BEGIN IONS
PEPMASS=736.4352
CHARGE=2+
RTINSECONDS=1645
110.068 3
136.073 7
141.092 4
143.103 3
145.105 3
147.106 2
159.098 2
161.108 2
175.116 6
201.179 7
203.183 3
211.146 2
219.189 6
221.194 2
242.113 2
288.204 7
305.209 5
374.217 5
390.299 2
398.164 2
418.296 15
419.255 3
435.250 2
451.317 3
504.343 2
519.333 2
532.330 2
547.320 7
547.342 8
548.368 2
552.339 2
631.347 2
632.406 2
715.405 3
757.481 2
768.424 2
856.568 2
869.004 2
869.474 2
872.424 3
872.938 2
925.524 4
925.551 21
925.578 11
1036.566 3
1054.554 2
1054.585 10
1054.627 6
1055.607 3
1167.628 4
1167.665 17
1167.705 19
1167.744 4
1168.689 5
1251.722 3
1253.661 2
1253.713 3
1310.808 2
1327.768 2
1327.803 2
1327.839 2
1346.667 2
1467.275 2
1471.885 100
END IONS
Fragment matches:
175.116 → y1
374.217 → y3
390.299 → a1
418.296 → b1
547.342 → b2
715.405 → y6
757.481 → b4
925.551 → y8
1036.566 → y9-H2O
1054.585 → y9
1471.885 → precursor
Possible sequences:
#1 (itraq8)-LEPLVIEQAR - 99%
Modified residues: an iTRAQ 8-plex tag on the N-terminus
Calculated monoisotopic mass: 1470.8713 Da
Measured neutral mass: 1470.856 Da

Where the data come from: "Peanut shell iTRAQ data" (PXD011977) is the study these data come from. The biological material was derived from Arachis hypogaea. Sample conditions: run type: fraction series; material: shell; extract: high-pH reversed-phase peptide fraction; itraq channels: mixed treatment conditions. Digestion enzyme: trypsin. Mass spectrometer used: TripleTOF 5600.